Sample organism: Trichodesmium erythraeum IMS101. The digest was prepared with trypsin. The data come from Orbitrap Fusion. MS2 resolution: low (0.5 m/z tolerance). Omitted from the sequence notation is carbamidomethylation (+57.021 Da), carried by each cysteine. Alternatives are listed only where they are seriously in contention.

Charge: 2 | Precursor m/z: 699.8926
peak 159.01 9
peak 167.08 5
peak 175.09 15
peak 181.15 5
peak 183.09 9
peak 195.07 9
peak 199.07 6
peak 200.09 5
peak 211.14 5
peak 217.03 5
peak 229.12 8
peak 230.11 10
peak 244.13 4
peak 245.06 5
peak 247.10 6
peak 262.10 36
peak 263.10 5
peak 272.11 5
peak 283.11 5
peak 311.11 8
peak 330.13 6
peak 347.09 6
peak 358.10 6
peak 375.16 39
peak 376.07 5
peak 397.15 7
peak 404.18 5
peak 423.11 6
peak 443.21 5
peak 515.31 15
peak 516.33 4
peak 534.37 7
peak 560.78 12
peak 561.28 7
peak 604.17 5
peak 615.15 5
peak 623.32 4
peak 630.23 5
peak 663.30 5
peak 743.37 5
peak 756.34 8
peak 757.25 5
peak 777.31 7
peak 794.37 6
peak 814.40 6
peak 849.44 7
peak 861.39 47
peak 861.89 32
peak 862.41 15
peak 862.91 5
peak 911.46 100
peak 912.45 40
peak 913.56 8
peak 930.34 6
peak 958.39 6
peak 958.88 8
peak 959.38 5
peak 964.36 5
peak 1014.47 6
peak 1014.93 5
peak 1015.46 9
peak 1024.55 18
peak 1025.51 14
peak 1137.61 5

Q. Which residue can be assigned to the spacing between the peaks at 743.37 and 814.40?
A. gap=71.03; residue=alanine (A); residue mass=71.04

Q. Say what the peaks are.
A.
  175.09 y1 +R
  515.31 y5
  743.37 y7 +ID
  814.40 y8 +A
  911.46 y9 +P
  1024.55 y10 +I
  1137.61 y11 +I
  262.10 b2 +M(ox)N
  375.16 b3 +I
  272.11 y3-17
  244.13 b2-18
  245.06 b2-17
  358.10 b3-17
  347.09 a3
  560.78 y11-18^2 or y11-17^2
  376.07 b3 13C
  516.33 y5 13C
  912.45 y9 13C
  1025.51 y10 13C

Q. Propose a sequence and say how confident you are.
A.
1) M(ox)NIIPAIDILGGR - 99%

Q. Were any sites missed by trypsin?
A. None.